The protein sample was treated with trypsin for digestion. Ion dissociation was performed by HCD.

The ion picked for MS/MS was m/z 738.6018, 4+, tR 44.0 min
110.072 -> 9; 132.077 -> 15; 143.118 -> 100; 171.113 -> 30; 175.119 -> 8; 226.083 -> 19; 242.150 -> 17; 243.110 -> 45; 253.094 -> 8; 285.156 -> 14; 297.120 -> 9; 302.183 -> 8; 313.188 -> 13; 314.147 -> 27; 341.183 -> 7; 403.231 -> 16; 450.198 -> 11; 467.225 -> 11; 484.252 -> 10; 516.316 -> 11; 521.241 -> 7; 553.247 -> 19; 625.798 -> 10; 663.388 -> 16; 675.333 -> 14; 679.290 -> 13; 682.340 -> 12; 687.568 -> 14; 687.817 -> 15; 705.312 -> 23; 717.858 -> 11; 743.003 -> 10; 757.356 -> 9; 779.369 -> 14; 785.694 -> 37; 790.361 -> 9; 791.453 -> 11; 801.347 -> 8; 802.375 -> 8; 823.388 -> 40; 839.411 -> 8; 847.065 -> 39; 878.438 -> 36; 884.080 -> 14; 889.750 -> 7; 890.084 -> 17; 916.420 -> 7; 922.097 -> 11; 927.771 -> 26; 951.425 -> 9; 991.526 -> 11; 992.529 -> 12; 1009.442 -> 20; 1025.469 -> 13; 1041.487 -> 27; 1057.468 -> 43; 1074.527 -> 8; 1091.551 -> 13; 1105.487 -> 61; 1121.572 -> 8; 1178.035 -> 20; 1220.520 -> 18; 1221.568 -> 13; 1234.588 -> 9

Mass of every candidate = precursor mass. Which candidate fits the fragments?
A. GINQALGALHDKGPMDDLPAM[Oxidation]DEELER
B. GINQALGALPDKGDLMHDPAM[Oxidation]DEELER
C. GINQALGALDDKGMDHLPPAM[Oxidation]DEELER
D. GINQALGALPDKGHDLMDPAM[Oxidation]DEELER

Which one? B, GINQALGALPDKGDLMHDPAM[Oxidation]DEELER. Matched b and y ion counts: 18 for A, 22 for B, 18 for C and 20 for D.

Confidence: almost certain, 99%
Fragment annotation: H immonium = 110.072 | a2 = 143.118 | b2 = 171.113 | y1 = 175.119 | int. ALG = 242.150 | int. NQ = 243.110 | int. HD = 253.094 | b3 = 285.156 | int. QAL = 313.188 | int. NQA = 314.147 | int. PDK = 341.183 | b5-NH3 = 467.225 | b5 = 484.252 | y9²⁺ = 553.247 | y5 = 675.333 | y11²⁺ = 679.290 | y18³⁺ = 705.312 | y19³⁺ = 743.003 | y21³⁺ = 785.694 | y6 = 790.361 | y13²⁺ = 801.347 | y22³⁺ = 823.388 | y23³⁺ = 847.065 | y24³⁺ = 889.750 | y24³⁺ iso1 = 890.084 | y25³⁺ = 927.771 | y16²⁺ = 951.425 | y18-CH4SO²⁺ = 1025.469 | y9-CH4SO = 1041.487 | y18²⁺ = 1057.468 | y9 = 1105.487 | y21²⁺ = 1178.035 | y10 = 1220.520 | y22²⁺ = 1234.588